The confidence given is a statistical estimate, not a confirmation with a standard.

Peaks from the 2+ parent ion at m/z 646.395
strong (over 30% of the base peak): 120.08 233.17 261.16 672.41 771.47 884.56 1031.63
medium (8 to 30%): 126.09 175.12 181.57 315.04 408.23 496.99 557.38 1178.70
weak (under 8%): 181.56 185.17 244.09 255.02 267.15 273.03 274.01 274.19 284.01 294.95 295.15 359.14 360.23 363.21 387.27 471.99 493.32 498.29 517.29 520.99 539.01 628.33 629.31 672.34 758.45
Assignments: y6 = 771.47; y8 = 1031.63; a2 = 233.17; b2 = 261.16; y7 = 884.56; F immonium = 120.08; y5 = 672.41; b3 = 408.23; y4 = 557.38; y1 = 175.12; y9 = 1178.70; K(ac)-NH3 immonium = 126.09; FF-CO internal = 267.15; FF internal = 295.15; y2 = 274.19; y3 = 387.27; IVDK(ac) internal = 498.29; FIV internal = 360.23
Top candidate: LFFIVDK(ac)LVR, near certain, 99%
Modifications: acetylation on K7 | Formula: C64H102N14O14 | Bonds covered: 9 of 9 | From protein: E4 ubiquitin-protein ligase UFD2 (UFD2, P54860)

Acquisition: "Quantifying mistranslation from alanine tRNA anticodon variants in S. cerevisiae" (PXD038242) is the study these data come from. Material from Saccharomyces cerevisiae was analysed. Bead-beating lysis, reduction/alkylation, LysC digestion (or Sulfo-NHS acetylation plus trypsin for Lys variants), C18 stage-tip desalting; C18 nanoLC 95-min gradient, Orbitrap Eclipse data-dependent HCD MS/MS. Sample conditions: material: cells; medium: medium lacking leucine and uracil. The digestion used trypsin. MS instrument: Orbitrap Eclipse | fragmentation: HCD.